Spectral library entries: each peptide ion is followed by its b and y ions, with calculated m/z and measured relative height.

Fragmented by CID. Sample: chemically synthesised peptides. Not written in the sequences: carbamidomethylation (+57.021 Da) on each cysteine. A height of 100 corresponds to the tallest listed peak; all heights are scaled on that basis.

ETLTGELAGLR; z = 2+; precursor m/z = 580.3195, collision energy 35
peak 175.119 12 [y1]
peak 231.098 4 [b2]
peak 288.203 14 [y2]
peak 344.182 4 [b3]
peak 345.224 89 [y3]
peak 408.732 24 [y8 2+]
peak 416.262 65 [y4]
peak 445.229 11 [b4]
peak 465.274 17 [y9 2+]
peak 502.251 2 [b5]
peak 515.798 2 [y10 2+]
peak 529.346 66 [y5]
peak 631.293 6 [b6]
peak 658.388 22 [y6]
peak 715.410 100 [y7]
peak 744.377 7 [b7]
peak 815.415 15 [b8]
peak 816.457 64 [y8]
peak 872.436 2 [b9]
peak 929.541 20 [y9]
peak 985.520 7 [b10]

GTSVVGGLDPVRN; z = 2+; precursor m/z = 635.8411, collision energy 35
peak 289.162 8 [y2]
peak 345.177 6 [b4]
peak 388.230 1 [y3]
peak 444.245 18 [b5]
peak 463.756 4 [y9 2+]
peak 485.283 53 [y4]
peak 501.267 6 [b6]
peak 513.291 6 [y10 2+]
peak 556.807 10 [y11 2+]
peak 558.288 4 [b7]
peak 569.814 61 [b12 2+]
peak 600.310 44 [y5]
peak 607.330 2 [y12 2+]
peak 671.372 14 [b8]
peak 713.394 20 [y6]
peak 770.416 35 [y7]
peak 786.399 36 [b9]
peak 827.437 100 [y8]
peak 926.505 39 [y9]
peak 982.520 11 [b11]
peak 1025.574 3 [y10]
peak 1138.621 5 [b12]

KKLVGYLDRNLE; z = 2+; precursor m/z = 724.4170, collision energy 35
peak 257.197 7 [b2]
peak 370.281 8 [b3]
peak 469.350 17 [b4]
peak 526.371 7 [b5]
peak 531.289 40 [y4]
peak 537.327 5 [b9 2+]
peak 539.780 2 [y9 2+]
peak 594.348 16 [b10 2+]
peak 596.322 2 [y10 2+]
peak 646.315 12 [y5]
peak 650.890 91 [b11 2+]
peak 660.370 92 [y11 2+]
peak 689.434 11 [b6]
peak 759.400 23 [y6]
peak 802.519 11 [b7]
peak 917.545 28 [b8]
peak 922.463 17 [y7]
peak 979.484 100 [y8]
peak 1073.647 4 [b9]
peak 1078.553 53 [y9]
peak 1187.690 2 [b10]
peak 1191.637 62 [y10]
peak 1300.774 3 [b11]
peak 1319.732 5 [y11]

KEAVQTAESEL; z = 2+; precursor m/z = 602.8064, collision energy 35
peak 258.145 6 [b2]
peak 261.145 6 [y2]
peak 329.182 7 [b3]
peak 348.177 19 [y3]
peak 364.701 1 [b7 2+]
peak 428.250 41 [b4]
peak 429.222 16 [b8 2+]
peak 472.738 23 [b9 2+]
peak 477.219 22 [y4]
peak 537.259 100 [b10 2+]
peak 548.256 17 [y5]
peak 556.309 47 [b5]
peak 649.304 34 [y6]
peak 657.357 21 [b6]
peak 728.394 53 [b7]
peak 777.362 32 [y7]
peak 857.436 65 [b8]
peak 876.431 5 [y8]
peak 944.468 25 [b9]
peak 947.468 4 [y9]
peak 1073.511 24 [b10]
peak 1076.511 1 [y10]